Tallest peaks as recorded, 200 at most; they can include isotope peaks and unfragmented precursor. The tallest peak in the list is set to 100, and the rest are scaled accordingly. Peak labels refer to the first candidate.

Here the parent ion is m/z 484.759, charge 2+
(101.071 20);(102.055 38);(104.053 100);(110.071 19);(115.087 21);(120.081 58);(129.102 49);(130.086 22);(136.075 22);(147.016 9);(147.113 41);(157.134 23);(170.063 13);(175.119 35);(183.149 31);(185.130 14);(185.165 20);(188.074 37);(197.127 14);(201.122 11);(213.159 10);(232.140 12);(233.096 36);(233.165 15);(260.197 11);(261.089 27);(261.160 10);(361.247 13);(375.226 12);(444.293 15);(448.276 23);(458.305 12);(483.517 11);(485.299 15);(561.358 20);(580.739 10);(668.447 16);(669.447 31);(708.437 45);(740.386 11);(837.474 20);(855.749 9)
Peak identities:
- M immonium, 104.053
- F immonium, 120.081
- y_1-H2O+, 129.102
- y_6+, 708.437
- y_1+, 147.113
- E immonium, 102.055
- a_2+, 233.096
- b_2+, 261.089
- y_4+, 448.276
- y_1-NH3+, 130.086
- y_7+, 837.474
- y_5+, 561.358
- int FL-CO, 233.165
- y_3+, 361.247
- int LS, 201.122
- y_2+, 260.197
- int FL, 261.160
Assignment: MEFLSTIK (0.99)
Share of listed intensity explained: 55% | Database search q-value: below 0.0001 | From protein: Alkyl hydroperoxide reductase AhpD (ahpD, Q1LLZ6) | Location: 1-8 | Observed mass: 967.503 Da

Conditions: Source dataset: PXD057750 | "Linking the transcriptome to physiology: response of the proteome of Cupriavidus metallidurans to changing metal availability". Source organism: Cupriavidus metallidurans CH34. Sample conditions: medium: Tris-buffered mineral salt medium with sodium gluconate. The peptides come from proteins digested with trypsin. Fragmentation was carried out by HCD, with Orbitrap Exploris 480 as the instrument.